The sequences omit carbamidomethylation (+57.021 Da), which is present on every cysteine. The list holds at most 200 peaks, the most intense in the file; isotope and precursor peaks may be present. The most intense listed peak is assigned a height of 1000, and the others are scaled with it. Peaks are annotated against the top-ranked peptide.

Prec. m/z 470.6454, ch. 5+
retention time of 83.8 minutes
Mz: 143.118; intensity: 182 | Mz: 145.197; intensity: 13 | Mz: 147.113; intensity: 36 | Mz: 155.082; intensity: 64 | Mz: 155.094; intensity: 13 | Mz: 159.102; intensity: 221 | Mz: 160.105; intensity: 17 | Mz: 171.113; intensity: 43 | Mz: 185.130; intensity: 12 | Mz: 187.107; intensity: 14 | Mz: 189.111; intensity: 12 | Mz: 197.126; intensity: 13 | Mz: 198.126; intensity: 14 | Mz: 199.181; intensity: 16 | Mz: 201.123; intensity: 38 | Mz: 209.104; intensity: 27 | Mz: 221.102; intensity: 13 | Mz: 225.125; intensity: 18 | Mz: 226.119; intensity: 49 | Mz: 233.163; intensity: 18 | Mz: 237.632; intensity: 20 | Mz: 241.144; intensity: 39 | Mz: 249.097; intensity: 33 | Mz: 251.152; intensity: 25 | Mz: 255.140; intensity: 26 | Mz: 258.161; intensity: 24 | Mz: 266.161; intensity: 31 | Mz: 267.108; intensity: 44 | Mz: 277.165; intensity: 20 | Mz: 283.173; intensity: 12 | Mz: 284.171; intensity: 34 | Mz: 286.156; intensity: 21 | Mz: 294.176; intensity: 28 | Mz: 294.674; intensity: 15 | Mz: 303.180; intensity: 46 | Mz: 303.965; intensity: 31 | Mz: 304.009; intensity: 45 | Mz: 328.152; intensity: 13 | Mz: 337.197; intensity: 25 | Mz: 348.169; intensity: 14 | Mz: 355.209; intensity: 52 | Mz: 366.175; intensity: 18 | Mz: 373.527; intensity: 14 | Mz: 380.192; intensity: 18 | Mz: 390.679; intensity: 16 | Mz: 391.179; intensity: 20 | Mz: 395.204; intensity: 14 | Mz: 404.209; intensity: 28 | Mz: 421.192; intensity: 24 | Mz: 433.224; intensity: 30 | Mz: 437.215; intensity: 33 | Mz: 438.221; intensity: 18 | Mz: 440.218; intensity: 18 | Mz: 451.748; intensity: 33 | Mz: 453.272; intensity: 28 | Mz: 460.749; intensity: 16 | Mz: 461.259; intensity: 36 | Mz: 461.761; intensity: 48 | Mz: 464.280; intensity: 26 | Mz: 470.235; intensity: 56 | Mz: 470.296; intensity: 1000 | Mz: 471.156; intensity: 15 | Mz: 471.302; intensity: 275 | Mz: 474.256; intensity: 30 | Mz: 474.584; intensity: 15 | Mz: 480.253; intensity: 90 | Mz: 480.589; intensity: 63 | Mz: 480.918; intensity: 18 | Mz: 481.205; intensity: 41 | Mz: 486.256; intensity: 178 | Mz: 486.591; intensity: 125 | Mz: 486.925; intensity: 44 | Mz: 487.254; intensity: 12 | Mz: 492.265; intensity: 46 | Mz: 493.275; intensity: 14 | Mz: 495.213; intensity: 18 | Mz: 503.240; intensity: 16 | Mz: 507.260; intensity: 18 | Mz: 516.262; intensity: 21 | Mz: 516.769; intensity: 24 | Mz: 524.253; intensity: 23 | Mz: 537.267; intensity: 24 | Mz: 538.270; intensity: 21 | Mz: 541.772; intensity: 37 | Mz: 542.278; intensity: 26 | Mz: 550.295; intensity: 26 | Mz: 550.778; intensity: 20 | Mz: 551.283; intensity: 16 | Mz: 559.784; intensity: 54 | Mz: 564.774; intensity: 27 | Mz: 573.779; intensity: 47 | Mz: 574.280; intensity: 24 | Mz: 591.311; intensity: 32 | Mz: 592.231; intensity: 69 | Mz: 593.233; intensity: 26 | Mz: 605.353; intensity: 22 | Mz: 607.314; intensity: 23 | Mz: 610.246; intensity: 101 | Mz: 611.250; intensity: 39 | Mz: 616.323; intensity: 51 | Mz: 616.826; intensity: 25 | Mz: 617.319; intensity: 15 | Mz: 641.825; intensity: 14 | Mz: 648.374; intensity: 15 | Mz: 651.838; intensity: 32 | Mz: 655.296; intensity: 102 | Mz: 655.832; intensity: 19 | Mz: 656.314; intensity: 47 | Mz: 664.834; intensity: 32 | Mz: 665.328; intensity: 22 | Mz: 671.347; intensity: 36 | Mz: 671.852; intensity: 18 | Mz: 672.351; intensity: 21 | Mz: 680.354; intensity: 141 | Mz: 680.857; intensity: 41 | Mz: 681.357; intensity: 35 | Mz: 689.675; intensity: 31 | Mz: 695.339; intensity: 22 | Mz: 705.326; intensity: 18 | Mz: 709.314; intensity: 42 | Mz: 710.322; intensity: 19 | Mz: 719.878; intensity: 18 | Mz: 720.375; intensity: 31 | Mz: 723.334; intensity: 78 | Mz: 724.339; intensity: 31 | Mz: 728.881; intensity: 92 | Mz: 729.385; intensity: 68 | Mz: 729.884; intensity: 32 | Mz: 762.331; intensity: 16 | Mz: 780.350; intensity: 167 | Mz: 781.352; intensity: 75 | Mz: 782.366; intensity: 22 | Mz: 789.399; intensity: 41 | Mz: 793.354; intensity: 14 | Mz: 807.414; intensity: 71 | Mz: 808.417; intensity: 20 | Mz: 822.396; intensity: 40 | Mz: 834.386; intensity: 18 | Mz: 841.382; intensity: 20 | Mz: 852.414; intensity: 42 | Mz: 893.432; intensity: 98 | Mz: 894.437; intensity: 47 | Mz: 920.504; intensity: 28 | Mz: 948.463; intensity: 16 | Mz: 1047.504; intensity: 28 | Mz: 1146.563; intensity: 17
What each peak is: 147.113 y1, 284.171 y2, 355.209 y3, 492.265 y4, 605.353 y5, 303.180 y5²⁺, 720.375 y6, 807.414 y7, 404.209 y7²⁺, 920.504 y8, 460.749 y8²⁺, 516.262 y9²⁺, 373.527 y10³⁺, 651.838 y12²⁺, 680.354 y13²⁺, 728.881 y14²⁺, 486.256 y14³⁺, 171.113 b2, 437.215 b4, 550.295 b5, 780.350 b7, 390.679 b7²⁺, 893.432 b8, 1047.504 b10, 524.253 b10²⁺, 559.784 b11²⁺, 616.323 b12²⁺, 266.161 y2-H2O, 337.197 y3-H2O, 474.256 y4-H2O, 789.399 y7-H2O, 395.204 y7-H2O²⁺, 451.748 y8-H2O²⁺, 507.260 y9-H2O²⁺, 671.347 y13-H2O²⁺, 719.878 y14-H2O²⁺, 948.463 y18-NH3²⁺, 762.331 b7-H2O, 550.778 b11-H2O²⁺, 607.314 b12-H2O²⁺, 143.118 a2, 155.082 int. PG, 185.130 int. AL, 197.126 int. E[Dehydrated]L-CO, 201.123 int. LS, 209.104 int. HA, 225.125 int. E[Dehydrated]L, 226.119 int. PGA, 249.097 int. EH-H2O, 251.152 int. HL, 267.108 int. EH, 348.169 int. VEH-H2O, 366.175 int. VEH, 380.192 int. EHL, 481.205 int. HLDD, 537.267 int. PGALSE[Dehydrated], 438.221 b4 iso1, 486.591 y14³⁺ iso1, 486.925 y14³⁺ iso2, 487.254 y14³⁺ iso3, 551.283 b11-H2O²⁺ iso1, 616.826 b12²⁺ iso1, 671.852 y13-H2O²⁺ iso1, 672.351 y13-H2O²⁺ iso2, 680.857 y13²⁺ iso1, 681.357 y13²⁺ iso2, 729.385 y14²⁺ iso1, 729.884 y14²⁺ iso2, 781.352 b7 iso1, 808.417 y7 iso1, 894.437 b8 iso1
Putative peptide: AVEHLDDLPGALSE[Dehydrated]LSDLHAHK (moderate) / AVEHLDDLPGALS[Dehydrated]ELSDLHAHK (very weak)

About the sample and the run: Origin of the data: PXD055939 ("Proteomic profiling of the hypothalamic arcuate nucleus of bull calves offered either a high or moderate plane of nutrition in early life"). Organism of origin: Bos taurus. Recorded for this sample: material: hypothalamic arcuate nucleus. The protein sample was treated with trypsin for digestion. MS/MS on Q Exactive HF, fragmentation by HCD.